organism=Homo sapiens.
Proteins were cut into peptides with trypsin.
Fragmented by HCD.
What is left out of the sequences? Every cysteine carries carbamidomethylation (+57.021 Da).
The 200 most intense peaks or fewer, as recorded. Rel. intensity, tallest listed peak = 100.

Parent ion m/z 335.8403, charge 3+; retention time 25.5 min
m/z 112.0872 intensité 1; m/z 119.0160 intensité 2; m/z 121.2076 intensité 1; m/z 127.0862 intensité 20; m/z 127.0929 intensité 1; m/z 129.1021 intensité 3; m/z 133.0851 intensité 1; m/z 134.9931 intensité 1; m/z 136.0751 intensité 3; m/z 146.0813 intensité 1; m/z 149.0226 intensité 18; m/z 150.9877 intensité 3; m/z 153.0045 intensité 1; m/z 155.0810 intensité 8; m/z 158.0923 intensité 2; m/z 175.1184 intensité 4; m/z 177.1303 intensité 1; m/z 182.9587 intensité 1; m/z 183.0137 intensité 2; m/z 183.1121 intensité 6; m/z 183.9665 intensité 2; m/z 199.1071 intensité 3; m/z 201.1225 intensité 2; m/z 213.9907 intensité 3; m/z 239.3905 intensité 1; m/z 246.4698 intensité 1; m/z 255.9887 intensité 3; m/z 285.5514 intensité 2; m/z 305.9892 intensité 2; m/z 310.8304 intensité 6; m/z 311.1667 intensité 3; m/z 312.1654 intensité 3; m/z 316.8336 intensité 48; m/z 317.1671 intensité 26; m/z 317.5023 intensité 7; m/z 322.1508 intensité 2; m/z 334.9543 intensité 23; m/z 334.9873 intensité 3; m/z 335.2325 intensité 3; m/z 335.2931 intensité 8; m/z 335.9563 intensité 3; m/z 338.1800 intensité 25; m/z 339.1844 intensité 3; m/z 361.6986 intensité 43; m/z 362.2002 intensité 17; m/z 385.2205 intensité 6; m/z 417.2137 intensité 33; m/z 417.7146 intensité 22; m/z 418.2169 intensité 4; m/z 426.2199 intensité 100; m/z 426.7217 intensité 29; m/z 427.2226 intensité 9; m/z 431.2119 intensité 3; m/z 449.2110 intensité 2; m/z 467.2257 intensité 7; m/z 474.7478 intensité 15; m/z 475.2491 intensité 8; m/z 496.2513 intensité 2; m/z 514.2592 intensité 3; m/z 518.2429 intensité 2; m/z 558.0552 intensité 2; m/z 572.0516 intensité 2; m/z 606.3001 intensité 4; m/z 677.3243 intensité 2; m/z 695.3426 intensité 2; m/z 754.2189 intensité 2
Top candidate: GPEVREYR - confident, 99%
Calculated mass: 1004.5039 Da
Mass error: -4.8 ppm
Intensity explained: 78%
Cleavages seen: 7 of 7
Protein's organism: Homo sapiens
What each peak is: 112.09: imm(R-NH3), 127.09: a2, 136.08: imm(Y), 155.08: b2, 158.09: y1-NH3, 175.12: y1, 312.17: y4^2, 316.83: y7^3, 317.17: y7^3 isotope, 317.50: y7^3 2nd isotope, 338.18: y2, 339.18: y2 isotope, 361.70: y5^2, 362.20: y5^2 isotope, 385.22: int. EVR, 417.21: y6-H2O^2, 417.71: y6-H2O^2 isotope, 418.22: y6-H2O^2 2nd isotope, 426.22: y6^2, 426.72: y6^2 isotope, 427.22: y6^2 2nd isotope, 449.21: y3-H2O, 467.23: y3, 474.75: y7^2, 475.25: y7^2 isotope, 514.26: int. EVRE, 606.30: y4-NH3